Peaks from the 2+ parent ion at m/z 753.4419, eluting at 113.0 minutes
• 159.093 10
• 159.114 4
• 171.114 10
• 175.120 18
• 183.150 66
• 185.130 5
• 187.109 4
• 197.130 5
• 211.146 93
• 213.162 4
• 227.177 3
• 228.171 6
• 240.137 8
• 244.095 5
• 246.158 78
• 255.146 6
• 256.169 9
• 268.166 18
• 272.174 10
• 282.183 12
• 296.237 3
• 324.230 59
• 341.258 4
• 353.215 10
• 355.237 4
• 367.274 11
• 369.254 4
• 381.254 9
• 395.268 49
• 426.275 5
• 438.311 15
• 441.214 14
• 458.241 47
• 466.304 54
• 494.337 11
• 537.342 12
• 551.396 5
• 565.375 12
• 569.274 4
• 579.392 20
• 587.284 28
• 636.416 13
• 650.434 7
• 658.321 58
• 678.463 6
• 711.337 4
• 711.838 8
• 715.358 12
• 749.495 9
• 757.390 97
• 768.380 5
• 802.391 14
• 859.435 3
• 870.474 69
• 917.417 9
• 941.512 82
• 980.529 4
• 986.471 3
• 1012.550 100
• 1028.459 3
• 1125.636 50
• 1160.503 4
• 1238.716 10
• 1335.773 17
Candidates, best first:
#1 AVPLLAAIVAEPDAR | near certain, 99%
Mods: none
Elemental formula: C68H116N18O20
Mass error: +5.3 ppm
Bond coverage: 12 of 14
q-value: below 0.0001
Measured neutral mass: 1504.869 Da
Order taken from the database: A1-V2, P12-D13
Labelled peaks:
171.11 → b2
175.12 → y1
183.15 → int. PL-CO
185.13 → int. LA
197.13 → int. VP
211.15 → int. PL
213.16 → int. IV
227.18 → int. LL
246.16 → y2
256.17 → int. LAA
268.17 → b3
324.23 → int. PLL
355.24 → int. AAIV
369.25 → int. LLAA
381.25 → b4
395.27 → int. PLLA
441.21 → y4-NH3
458.24 → y4
466.30 → int. PLLAA
494.34 → b5
565.38 → b6
569.27 → y5-H2O
579.39 → int. PLLAAI
587.28 → y5
636.42 → b7
658.32 → y6
749.50 → b8
757.39 → y7
870.47 → y8
941.51 → y9
1012.55 → y10
1125.64 → y11
1238.72 → y12
1335.77 → y13

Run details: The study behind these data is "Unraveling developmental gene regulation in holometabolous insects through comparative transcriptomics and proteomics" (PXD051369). Species of origin: Bombyx mori. Conditions of this sample: material: whole animal; time: egg, freshly laid (white); stage: egg. Enzymatic digestion was performed using trypsin. Acquisition details: instrument Orbitrap Exploris 480, fragmentation HCD.